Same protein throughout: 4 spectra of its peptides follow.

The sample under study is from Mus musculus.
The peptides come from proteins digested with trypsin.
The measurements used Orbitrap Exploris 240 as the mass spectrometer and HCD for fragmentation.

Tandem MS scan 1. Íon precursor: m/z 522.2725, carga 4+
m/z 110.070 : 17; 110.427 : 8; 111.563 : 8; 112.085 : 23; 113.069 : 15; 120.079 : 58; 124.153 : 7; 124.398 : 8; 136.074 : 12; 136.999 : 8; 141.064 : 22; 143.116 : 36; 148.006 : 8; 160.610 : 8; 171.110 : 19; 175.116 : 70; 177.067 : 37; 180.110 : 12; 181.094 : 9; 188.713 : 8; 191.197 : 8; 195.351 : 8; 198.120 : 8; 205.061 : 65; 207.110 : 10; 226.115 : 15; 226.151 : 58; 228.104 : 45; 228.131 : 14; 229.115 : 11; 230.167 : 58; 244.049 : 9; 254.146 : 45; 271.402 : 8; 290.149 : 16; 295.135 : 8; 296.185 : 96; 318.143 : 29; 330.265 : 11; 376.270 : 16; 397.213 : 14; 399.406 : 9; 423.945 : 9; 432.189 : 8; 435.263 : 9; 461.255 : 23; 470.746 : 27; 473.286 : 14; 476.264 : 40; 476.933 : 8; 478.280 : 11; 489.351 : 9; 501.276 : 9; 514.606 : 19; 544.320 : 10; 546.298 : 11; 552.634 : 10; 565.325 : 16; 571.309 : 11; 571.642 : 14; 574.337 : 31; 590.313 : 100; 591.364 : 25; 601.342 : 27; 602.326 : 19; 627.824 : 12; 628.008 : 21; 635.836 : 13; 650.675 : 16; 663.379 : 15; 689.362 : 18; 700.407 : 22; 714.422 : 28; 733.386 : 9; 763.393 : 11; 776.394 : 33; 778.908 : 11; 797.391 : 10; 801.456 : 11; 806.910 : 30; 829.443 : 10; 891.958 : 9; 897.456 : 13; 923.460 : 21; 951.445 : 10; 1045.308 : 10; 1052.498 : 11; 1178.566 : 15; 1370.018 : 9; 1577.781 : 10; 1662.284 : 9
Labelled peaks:
175.116: y(1)
478.280: y(3)
591.364: y(4)
296.185: y(4)++
397.213: y(6)++
470.746: y(7)++
476.264: y(9)+++
514.606: y(10)+++
571.309: y(12)+++
590.313: y(13)+++
628.008: y(14)+++
205.061: b(2)
318.143: b(3)
432.189: b(5)
461.255: y(3)-NH3
574.337: y(4)-NH3
689.362: y(5)-NH3
776.394: y(6)-NH3
923.460: y(7)-NH3
1052.498: y(8)-NH3
141.064: b(2)-CH4SO
254.146: b(3)-CH4SO
177.067: a(2)
290.149: a(3)
143.116: GI-CO internal
171.110: GI internal
228.131: GIG internal
229.115: LD internal
473.286: DK[+229.1629] internal
602.326: DK[+229.1629]E internal
112.085: immonium R-NH3
120.079: immonium F
230.167: intact tag
571.642: y(12)+++ isotope
Top candidate: M[+15.9949]GIGGLDK[+229.1629]EFSDIFRR (99%)

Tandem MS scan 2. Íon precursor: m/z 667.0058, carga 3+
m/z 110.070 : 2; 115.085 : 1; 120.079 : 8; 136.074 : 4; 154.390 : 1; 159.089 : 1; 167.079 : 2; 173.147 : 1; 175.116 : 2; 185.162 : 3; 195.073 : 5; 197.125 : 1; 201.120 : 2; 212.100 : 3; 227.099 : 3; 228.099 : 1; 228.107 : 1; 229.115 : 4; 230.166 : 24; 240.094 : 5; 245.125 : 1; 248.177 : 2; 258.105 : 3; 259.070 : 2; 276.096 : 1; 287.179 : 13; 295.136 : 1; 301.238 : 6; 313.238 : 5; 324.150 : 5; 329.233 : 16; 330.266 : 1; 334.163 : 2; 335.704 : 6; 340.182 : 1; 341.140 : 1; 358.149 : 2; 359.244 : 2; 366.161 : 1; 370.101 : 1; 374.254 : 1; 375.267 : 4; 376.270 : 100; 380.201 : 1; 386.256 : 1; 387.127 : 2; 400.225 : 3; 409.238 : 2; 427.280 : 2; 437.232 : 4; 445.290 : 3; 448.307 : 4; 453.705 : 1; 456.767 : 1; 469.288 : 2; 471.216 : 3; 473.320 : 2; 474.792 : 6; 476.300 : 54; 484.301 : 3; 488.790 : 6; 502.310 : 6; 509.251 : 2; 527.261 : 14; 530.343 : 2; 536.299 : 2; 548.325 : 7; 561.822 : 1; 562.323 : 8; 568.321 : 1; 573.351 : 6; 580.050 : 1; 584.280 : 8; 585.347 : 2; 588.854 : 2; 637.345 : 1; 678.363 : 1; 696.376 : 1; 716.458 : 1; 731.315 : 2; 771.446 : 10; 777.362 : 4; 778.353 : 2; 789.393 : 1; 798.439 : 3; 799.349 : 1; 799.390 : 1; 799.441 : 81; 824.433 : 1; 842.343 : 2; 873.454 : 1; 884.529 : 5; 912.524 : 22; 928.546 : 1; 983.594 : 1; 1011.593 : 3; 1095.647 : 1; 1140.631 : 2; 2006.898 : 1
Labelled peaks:
376.270: y(1)
527.261: y(2)
584.280: y(3)
731.315: y(4)
366.161: y(4)++
329.233: b(1)
476.300: b(2)
573.351: b(3)
799.441: b(5)
912.524: b(6)
1011.593: b(7)
1140.631: b(8)
359.244: y(1)-NH3
509.251: y(2)-H2O
334.163: y(4)-CH4SO++
842.343: y(5)-NH3
301.238: a(1)
448.307: a(2)
771.446: a(5)
884.529: a(6)
983.594: a(7)
201.120: VE-CO internal
227.099: PE internal
229.115: VE internal
240.094: EQ-H2O internal
245.125: FP internal
258.105: EQ internal
276.096: QM[+15.9949] internal
324.150: PPE internal
340.182: PEI internal
437.232: PPEI internal
471.216: FPPE internal
536.299: PPEIV internal
120.079: immonium F
230.166: intact tag
Top candidate: [+229.1629]-VFPPEIVEQM[+15.9949]GC[+47.9847]K[+229.1629] (90%)

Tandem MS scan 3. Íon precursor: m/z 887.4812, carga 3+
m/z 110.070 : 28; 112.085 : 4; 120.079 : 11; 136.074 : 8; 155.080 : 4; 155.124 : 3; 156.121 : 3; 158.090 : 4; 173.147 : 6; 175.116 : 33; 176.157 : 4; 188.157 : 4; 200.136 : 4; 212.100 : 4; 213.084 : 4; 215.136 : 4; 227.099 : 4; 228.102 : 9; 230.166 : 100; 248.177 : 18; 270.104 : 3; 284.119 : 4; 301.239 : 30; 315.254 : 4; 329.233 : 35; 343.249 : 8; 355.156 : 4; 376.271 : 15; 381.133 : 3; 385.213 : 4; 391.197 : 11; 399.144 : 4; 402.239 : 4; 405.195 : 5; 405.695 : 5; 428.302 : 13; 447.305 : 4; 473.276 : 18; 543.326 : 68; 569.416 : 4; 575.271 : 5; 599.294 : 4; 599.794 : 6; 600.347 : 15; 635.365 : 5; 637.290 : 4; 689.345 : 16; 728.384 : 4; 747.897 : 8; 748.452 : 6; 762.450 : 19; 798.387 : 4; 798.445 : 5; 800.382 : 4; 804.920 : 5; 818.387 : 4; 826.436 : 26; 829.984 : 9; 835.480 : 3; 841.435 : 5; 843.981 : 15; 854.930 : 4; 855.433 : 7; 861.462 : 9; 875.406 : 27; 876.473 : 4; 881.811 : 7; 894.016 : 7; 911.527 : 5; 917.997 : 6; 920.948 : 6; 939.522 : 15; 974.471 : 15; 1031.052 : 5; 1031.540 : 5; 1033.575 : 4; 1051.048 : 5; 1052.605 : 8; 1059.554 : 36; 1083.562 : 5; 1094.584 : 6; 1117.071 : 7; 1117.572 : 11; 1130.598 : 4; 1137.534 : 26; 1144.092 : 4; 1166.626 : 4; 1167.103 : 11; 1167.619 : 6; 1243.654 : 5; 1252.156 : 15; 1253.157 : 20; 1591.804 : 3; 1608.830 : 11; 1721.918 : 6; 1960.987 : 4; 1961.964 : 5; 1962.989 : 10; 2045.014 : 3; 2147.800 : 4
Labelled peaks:
175.116: y(1)
402.239: y(3)
473.276: y(4)
689.345: y(6)
818.387: y(7)
875.406: y(8)
974.471: y(9)
1137.534: y(10)
747.897: y(11)++
1608.830: y(12)
804.920: y(12)++
1721.918: y(13)
861.462: y(13)++
917.997: y(14)++
1031.052: y(16)++
1059.554: y(17)++
1117.071: y(18)++
329.233: b(1)
428.302: b(2)
543.326: b(3)
600.347: b(4)
826.436: b(6)
939.522: b(7)
1052.605: b(8)
762.450: b(10)++
843.981: b(11)++
1094.584: b(16)++
1243.654: b(19)++
158.090: y(1)-NH3
385.213: y(3)-NH3
800.382: y(7)-H2O
1591.804: y(12)-NH3
1051.048: y(17)-NH3++
301.239: a(1)
798.445: a(6)
911.527: a(7)
881.811: parent-NH3+++
155.080: GP internal
227.099: PE internal
270.104: N[+0.9840]GP internal
284.119: GPE internal
399.144: N[+0.9840]GPE internal
635.365: NK[+229.1629]Y internal
112.085: immonium R-NH3
136.074: immonium Y
230.166: intact tag
1117.572: y(18)++ isotope
Top candidate: [+229.1629]-VVN[+0.9840]GPEILNK[+229.1629]YVGESEANIR (99%)

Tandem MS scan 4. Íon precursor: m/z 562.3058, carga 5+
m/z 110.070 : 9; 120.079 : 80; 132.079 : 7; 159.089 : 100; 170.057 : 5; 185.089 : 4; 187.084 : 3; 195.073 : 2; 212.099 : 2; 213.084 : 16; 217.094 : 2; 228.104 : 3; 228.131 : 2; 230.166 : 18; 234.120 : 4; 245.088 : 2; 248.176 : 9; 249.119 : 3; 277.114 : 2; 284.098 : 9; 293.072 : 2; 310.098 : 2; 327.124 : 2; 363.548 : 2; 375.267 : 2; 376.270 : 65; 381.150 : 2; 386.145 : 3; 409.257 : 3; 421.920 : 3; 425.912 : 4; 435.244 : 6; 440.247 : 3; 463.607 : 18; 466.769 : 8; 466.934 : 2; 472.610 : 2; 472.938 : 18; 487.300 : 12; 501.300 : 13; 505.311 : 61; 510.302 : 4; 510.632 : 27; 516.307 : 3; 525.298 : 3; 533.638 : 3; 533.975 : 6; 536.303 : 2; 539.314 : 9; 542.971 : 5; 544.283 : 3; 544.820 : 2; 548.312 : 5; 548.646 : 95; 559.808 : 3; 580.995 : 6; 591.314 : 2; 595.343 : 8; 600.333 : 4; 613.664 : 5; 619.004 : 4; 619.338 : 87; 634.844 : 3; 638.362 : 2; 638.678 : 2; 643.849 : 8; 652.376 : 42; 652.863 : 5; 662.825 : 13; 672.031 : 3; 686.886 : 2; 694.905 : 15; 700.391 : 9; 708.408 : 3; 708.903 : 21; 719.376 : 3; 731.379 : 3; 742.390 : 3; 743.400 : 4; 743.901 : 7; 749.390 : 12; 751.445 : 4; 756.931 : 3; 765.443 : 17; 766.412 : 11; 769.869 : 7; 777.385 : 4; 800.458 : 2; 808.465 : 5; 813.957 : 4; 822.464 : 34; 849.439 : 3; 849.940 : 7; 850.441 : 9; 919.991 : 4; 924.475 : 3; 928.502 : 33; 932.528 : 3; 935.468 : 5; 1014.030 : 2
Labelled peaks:
376.270: y(1)
505.311: y(2)
652.376: y(3)
766.412: y(4)
409.257: b(3)++
932.528: b(4)
466.769: b(4)++
544.820: b(5)++
363.548: b(5)+++
435.244: b(7)+++
708.903: b(8)++
472.938: b(8)+++
765.443: b(9)++
510.632: b(9)+++
822.464: b(10)++
548.646: b(10)+++
580.995: b(11)+++
928.502: b(12)++
619.338: b(12)+++
719.376: b(14)+++
487.300: y(2)-H2O
749.390: y(4)-NH3
935.468: y(5)-NH3
536.303: b(5)-NH3++
600.333: b(6)-NH3++
643.849: b(7)-NH3++
700.391: b(8)-NH3++
756.931: b(9)-NH3++
813.957: b(10)-NH3++
919.991: b(12)-NH3++
185.089: PD-CO internal
212.099: NP internal
213.084: PD internal
228.131: IN internal
249.119: FE-CO internal
277.114: FE internal
327.124: NPD internal
120.079: immonium F
159.089: immonium W
230.166: intact tag
Top candidate: [+229.1629]-TK[+229.1629]EN[+0.9840]RQSIINPDWNFEK[+229.1629] (98%)

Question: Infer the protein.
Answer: Vesicle-fusing ATPase (Nsf, P46460).

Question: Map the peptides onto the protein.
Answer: TKENRQSIINPDWNFEK (201-217), MGIGGLDKEFSDIFRR (218-233), VFPPEIVEQMGCK (239-251), VVNGPEILNKYVGESEANIR (284-303).

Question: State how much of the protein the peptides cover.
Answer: Coverage: 66 of 744 residues, 9%.